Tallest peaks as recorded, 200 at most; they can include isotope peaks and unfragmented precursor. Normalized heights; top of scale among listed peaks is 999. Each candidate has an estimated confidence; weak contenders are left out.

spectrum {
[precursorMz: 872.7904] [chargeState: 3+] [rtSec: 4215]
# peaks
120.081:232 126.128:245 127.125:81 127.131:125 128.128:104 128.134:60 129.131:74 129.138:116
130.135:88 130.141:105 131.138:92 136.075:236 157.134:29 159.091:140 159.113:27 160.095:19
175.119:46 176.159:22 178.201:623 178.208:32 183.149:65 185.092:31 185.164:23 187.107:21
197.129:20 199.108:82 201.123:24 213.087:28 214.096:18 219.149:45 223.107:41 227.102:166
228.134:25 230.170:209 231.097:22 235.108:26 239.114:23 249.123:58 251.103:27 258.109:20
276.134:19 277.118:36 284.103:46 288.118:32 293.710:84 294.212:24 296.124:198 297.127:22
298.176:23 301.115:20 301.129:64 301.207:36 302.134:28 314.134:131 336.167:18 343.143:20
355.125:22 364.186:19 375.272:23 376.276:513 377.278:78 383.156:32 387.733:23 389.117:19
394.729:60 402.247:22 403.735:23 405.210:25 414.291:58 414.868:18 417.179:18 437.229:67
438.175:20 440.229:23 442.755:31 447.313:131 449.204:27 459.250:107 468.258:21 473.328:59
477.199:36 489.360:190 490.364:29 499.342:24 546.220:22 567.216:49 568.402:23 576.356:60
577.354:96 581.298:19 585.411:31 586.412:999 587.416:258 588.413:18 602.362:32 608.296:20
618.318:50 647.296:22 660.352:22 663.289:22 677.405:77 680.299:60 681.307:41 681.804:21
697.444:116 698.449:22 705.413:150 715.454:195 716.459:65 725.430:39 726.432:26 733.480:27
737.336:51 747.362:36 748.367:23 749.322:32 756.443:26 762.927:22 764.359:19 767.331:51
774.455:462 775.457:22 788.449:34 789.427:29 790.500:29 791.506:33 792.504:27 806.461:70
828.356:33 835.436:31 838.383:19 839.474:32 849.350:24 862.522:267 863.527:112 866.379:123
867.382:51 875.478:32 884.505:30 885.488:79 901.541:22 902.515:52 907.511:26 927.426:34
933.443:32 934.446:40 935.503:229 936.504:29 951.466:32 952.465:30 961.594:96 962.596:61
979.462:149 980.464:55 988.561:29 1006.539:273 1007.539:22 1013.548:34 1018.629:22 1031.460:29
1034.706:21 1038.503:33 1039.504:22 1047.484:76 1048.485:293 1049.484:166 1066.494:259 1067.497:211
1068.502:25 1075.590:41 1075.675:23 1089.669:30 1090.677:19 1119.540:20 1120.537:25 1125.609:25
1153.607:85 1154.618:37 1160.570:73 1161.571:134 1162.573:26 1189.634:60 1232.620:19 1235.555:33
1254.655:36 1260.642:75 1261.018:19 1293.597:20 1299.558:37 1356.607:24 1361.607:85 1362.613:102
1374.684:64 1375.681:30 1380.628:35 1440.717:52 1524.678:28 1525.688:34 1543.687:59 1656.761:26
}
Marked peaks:
y1 +K(+229.16): 376.276
y2 +L: 489.360
y3 +P: 586.412
y3 2+: 293.710
y4 +E: 715.454
y5 +F: 862.522
y6 +V: 961.594
b3 +WLH: 437.229
b5 +GN: 608.296
b6 +E: 737.336
b7 +E: 866.379
b8 +L: 979.462
b9 +S: 1066.494
y3-H2O: 568.402
y4-H2O: 697.444
b7-NH3: 849.350
b9-H2O: 1048.485
b12-H2O: 1361.607
b13-H2O: 1524.678
a7: 838.383
a8: 951.466
a9: 1038.503
int. SP: 185.092
int. PE-CO: 199.108
int. LS: 201.123
int. SY-CO: 223.107
int. PE: 227.102
int. FE-CO: 249.123
int. SY: 251.103
int. FE: 277.118
int. SPE-H2O: 296.124
int. LSP: 298.176
int. GNE: 301.115
int. SPE: 314.134
int. SYL: 364.186
int. HGNE: 438.175
int. PESY: 477.199
immonium F: 120.081
immonium Y: 136.075
immonium W: 159.091
cleaved tag: 230.170
reporter: 126.128
reporter: 127.125
reporter: 127.131
reporter: 128.128
reporter: 128.134
reporter: 129.131
reporter: 129.138
reporter: 130.135
reporter: 130.141
reporter: 131.138
immonium W isotope: 160.095
y3 2+ isotope: 294.212
int. SPE-H2O isotope: 297.127
y1 isotope: 377.278
y2 isotope: 490.364
y3 isotope: 587.416
y4-H2O isotope: 698.449
y4 isotope: 716.459
y5 isotope: 863.527
b7 isotope: 867.382
a8 isotope: 952.465
y6 isotope: 962.596
b8 isotope: 980.464
a9 isotope: 1039.504
b9-H2O isotope: 1049.484
b9 isotope: 1067.497
b9 2nd isotope: 1068.502
b12-H2O isotope: 1362.613
b13-H2O isotope: 1525.688
Top candidate: WLHGNEELSPESYLVFEPLK(+229.16) - 99%
Chemical formula: C120[13C]4H183N26[15N]O35
Monoisotopic mass: 2615.3474 Da
Bonds covered: 12 of 19
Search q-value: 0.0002
Residues whose order the peaks leave open: W1-H3, G4-N5, P10-L14

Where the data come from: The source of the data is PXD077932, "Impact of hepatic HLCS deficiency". Taxon: Mus musculus. Enzymatic digestion was performed using trypsin. Instrument and fragmentation method: Orbitrap Fusion Lumos, HCD.